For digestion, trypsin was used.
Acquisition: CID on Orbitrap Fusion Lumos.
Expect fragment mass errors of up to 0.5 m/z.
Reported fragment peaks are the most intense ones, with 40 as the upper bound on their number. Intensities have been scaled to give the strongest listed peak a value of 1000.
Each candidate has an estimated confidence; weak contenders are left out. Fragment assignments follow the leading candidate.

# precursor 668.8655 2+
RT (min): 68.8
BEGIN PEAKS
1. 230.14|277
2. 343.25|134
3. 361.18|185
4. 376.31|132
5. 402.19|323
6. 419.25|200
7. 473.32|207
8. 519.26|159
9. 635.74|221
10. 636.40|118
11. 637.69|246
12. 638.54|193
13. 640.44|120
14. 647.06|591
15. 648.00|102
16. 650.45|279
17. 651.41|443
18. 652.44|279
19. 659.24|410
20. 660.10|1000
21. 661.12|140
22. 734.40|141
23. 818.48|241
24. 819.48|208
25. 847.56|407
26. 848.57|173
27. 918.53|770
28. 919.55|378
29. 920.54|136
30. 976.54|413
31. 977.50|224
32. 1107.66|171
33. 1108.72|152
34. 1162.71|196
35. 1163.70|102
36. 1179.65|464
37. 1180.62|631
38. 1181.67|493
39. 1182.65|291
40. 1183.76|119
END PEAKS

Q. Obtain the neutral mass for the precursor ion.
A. 1335.716 Da, which is the difference m/z − 1.00728 multiplied by 2.

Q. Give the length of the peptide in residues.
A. A total of 11 residues.

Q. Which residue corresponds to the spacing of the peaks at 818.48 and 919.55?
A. Taking the difference yields 101.07, in agreement with threonine (T), residue mass 101.05.

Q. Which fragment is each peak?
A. [(361.18, "b(1)"), (419.25, "y(3)"), (473.32, "y(4)-NH3"), (519.26, "b(3)"), (660.10, "precursor-H2O++"), (734.40, "b(6)"), (818.48, "y(8)"), (847.56, "b(7)"), (848.57, "b(7) isotope"), (918.53, "b(8)"), (919.55, "y(9)"), (920.54, "y(9) isotope"), (976.54, "y(10)"), (977.50, "y(10) isotope"), (1162.71, "b(10)"), (1163.70, "b(10) isotope")]

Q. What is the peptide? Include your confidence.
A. (tmt)-MGTGTGIAPFR
Confidence: 99%